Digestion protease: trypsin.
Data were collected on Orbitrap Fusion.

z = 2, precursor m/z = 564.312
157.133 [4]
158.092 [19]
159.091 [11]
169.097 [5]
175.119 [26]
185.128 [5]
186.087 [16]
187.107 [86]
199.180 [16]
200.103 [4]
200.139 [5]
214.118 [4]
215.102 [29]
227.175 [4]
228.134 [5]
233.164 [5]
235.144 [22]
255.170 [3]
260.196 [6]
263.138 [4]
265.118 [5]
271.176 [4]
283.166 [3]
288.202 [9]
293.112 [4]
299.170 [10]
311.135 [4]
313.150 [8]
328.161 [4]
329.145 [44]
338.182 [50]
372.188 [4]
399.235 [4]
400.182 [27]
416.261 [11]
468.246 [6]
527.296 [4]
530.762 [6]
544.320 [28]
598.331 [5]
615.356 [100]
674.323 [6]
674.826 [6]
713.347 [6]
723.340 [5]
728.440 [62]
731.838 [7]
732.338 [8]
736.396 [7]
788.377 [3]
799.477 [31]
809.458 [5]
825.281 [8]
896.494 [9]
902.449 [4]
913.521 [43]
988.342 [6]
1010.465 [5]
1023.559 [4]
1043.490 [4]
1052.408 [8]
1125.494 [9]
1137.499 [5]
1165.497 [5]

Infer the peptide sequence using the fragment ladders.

Precursor m/z 564.312, charge 2+, neutral mass 1126.609 Da.

y ladder, starting at 19.018 for water plus a proton, read from the C-terminus:
y1 175.119: +156.101 = R
y2 288.202: +113.083 = L/I
y3 416.261: +128.059 = Q
y4 544.320: +128.059 = Q
y5 615.356: +71.036 = A
y6 728.440: +113.084 = L/I
y7 799.477: +71.037 = A
y8 913.521: +114.044 = N
Spacing between the final y ion and MH+: 214.10 = a mass that would fit D + V

For the b series, read from the N-terminus and start from a proton (1.007):
b2 215.102: +214.095 = a mass that would fit D + V
b3 329.145: +114.043 = N
b4 400.182: +71.037 = A

Reading, N- to C-terminus: {214.095}NALAQQLR (unresolved stretches are given as masses). L = Leu or Ile.

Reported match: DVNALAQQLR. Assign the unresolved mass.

214.095: DV, 214.095 by calculation
Total: 1126.609 Da calculated, 1126.609 Da from the precursor.

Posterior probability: 99%
Peaks accounted for:
175.119: y1
288.202: y2
416.261: y3
544.320: y4
615.356: y5
728.440: y6
799.477: y7
913.521: y8
215.102: b2
329.145: b3
400.182: b4
158.092: y1-NH3
271.176: y2-NH3
399.235: y3-NH3
527.296: y4-NH3
598.331: y5-NH3
896.494: y8-NH3
311.135: b3-H2O
187.107: a2
372.188: a4
157.133: int(AL-CO)
185.128: int(AL)
186.087: int(NA)
200.103: int(AQ)
214.118: int(VN)
299.170: int(NAL)
328.161: int(AQQ)